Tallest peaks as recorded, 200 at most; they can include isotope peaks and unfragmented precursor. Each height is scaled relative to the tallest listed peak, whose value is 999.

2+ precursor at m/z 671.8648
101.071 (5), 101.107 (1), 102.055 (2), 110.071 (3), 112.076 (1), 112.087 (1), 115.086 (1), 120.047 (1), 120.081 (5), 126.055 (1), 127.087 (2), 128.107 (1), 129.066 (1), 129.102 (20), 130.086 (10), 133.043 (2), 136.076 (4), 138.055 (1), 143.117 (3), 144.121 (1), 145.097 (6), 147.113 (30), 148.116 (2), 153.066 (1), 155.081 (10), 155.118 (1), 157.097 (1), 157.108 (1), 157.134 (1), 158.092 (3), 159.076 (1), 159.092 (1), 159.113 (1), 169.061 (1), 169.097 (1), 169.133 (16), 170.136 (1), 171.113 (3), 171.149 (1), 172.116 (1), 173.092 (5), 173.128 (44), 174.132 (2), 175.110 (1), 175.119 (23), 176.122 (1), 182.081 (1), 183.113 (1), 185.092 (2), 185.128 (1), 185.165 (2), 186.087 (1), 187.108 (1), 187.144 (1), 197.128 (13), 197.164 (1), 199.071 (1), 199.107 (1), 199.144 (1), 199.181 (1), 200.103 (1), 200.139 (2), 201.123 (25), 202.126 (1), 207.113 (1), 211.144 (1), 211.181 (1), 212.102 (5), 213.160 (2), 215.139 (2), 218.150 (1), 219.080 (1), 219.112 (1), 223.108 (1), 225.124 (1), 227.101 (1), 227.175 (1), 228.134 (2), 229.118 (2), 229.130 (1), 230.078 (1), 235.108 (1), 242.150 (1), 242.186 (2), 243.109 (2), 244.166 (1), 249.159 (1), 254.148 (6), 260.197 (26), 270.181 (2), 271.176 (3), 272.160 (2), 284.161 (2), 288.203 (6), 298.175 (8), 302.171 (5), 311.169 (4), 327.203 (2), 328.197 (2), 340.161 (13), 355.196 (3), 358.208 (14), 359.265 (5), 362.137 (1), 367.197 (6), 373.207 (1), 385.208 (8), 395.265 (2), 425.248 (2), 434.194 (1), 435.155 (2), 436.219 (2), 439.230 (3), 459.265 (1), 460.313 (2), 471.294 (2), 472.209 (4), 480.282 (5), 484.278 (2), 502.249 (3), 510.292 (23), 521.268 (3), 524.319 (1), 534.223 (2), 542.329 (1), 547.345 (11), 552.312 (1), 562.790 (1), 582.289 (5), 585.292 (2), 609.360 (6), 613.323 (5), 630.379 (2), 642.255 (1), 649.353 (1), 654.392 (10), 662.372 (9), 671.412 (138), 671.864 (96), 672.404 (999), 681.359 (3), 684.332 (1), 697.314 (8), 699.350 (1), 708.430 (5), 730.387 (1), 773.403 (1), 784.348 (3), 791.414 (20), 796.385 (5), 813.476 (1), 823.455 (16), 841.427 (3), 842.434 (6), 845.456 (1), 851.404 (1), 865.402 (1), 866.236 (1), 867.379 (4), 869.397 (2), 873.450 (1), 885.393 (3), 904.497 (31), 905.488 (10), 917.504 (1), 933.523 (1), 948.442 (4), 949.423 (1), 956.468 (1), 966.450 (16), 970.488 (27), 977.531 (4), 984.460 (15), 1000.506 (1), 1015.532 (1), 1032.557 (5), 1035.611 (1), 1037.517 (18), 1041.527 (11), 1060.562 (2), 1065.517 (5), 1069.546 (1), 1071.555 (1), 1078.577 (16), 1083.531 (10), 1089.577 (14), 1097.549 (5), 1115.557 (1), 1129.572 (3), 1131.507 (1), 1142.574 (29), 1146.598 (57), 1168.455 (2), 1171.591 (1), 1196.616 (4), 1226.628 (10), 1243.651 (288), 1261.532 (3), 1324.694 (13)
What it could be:
- VPGGQLEDSTVLK, probability 99%
Molecular formula: C58H99N15O21
Theoretical neutral mass: 1341.7140 Da
Intensity explained: 36%
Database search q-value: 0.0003
Observed mass: 1341.715 Da
Fragment annotation:
| m/z | ion |
|---|---|
| 147.113 | y1 |
| 260.197 | y2 |
| 359.265 | y3 |
| 460.313 | y4 |
| 547.345 | y5 |
| 662.372 | y6 |
| 791.414 | y7 |
| 904.497 | y8 |
| 1032.557 | y9 |
| 1089.577 | y10 |
| 1146.598 | y11 |
| 1243.651 | y12 |
| 197.128 | b2 |
| 254.148 | b3 |
| 311.169 | b4 |
| 439.230 | b5 |
| 552.312 | b6 |
| 681.359 | b7 |
| 796.385 | b8 |
| 984.460 | b10 |
| 1083.531 | b11 |
| 1196.616 | b12 |
| 129.102 | y1-H2O |
| 130.086 | y1-NH3 |
| 242.186 | y2-H2O |
| 773.403 | y7-H2O |
| 1015.532 | y9-NH3 |
| 1129.572 | y11-NH3 |
| 1226.628 | y12-NH3 |
| 613.323 | y12-H2O²⁺ |
| 865.402 | b9-H2O |
| 966.450 | b10-H2O |
| 1065.517 | b11-H2O |
| 169.133 | a2 |
| 524.319 | a6 |
| 956.468 | a10 |
| 671.864 | precursor²⁺ |
| 127.087 | internal-PG-CO |
| 155.081 | internal-PG |
| 158.092 | internal-GQ-CO |
| 173.128 | internal-TV-CO |
| 183.113 | internal-TV-H2O |
| 185.165 | internal-VL-CO |
| 186.087 | internal-GQ |
| 201.123 | internal-TV |
| 212.102 | internal-PGG |
| 213.160 | internal-VL |
| 242.150 | internal-QL |
| 243.109 | internal-GGQ |
| 340.161 | internal-PGGQ |
| 582.289 | internal-PGGQLE |
| 101.071 | immonium Q |
| 101.107 | immonium K |
| 102.055 | immonium E |
| 148.116 | y1 13C |
| 170.136 | a2 13C |
| 174.132 | internal-TV-CO 13C |
| 202.126 | internal-TV 13C |

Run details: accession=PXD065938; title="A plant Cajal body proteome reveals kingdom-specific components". Species sampled: Nicotiana benthamiana. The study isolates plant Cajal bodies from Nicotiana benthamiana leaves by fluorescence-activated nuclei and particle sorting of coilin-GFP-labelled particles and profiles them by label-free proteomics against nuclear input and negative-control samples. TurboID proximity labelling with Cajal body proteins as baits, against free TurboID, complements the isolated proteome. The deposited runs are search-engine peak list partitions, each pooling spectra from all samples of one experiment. The sample: material: leaf nuclear fractions and isolated Cajal bodies; extract: fluorescence-activated sorted nuclei and particles, crosslink reversed; method: label-free, Orbitrap Exploris 480, top20 HCD; pooled peak list. Cleaved with trypsin. Peaks come from MaxQuant's processed lists, in which most multiply charged fragments are given as 1+.